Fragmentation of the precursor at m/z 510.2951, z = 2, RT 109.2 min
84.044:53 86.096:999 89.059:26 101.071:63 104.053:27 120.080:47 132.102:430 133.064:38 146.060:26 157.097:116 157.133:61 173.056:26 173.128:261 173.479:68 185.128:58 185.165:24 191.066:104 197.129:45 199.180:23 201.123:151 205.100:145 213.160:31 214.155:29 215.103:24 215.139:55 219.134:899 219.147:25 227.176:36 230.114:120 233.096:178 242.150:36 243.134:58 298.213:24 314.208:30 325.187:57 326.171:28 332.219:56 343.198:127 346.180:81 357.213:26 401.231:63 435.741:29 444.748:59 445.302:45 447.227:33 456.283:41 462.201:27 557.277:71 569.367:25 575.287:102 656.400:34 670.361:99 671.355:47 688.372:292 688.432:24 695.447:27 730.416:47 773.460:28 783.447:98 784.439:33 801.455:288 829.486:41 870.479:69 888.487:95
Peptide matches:
- TMITQLISL, 99%
Modified residues: none | Elemental formula: C45H82N10O14S | Calculated mass: 1018.5733 Da | Precursor mass error: +2.3 ppm | Share of listed intensity explained: 77% | Backbone bonds with an ion: 7 of 8 | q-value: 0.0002 | Taxon: Homo sapiens | Neutral mass: 1018.576 Da | Order taken from the database: T1-M2
Ions assigned:
imm. Q-NH3	84.044
imm. L/I	86.096
imm. Q	101.071
imm. M	104.053
y(1)	132.102
int. IT-H2O	197.129
int. LI-CO	199.180
y(2)-H2O	201.123
a(2)	205.100
int. QL-CO	214.155
int. IT	215.139
y(2)	219.134
int. LI	227.176
int. TQ	230.114
b(2)	233.096
int. QL	242.150
y(3)-H2O	314.208
int. ITQ-H2O	325.187
y(3)	332.219
int. ITQ	343.198
b(3)	346.180
y(4)	445.302
b(4)	447.227
int. ITQL	456.283
b(5)-H2O	557.277
b(5)	575.287
y(6)-H2O	656.400
b(6)-H2O	670.361
b(6)	688.372
a(7)	773.460
b(7)-H2O	783.447
b(7)	801.455
b(8)-H2O	870.479
b(8)	888.487

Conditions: The sample was prepared from Homo sapiens. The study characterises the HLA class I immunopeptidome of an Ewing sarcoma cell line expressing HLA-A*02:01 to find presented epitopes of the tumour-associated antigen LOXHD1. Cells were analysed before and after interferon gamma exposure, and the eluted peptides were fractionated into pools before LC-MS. Recorded for this sample: run type: fraction series; strain: SK-N-MC expressing HLA-A*02:01; material: cells; health: Ewing sarcoma; treatment: interferon gamma; dose: 100 IU/mL; time: 24 h; extract: HLA class I peptides (bb7.2 immunoprecipitation); fraction: 2. Digestion enzyme: none used. Instrument: Orbitrap Fusion (fragmentation by HCD).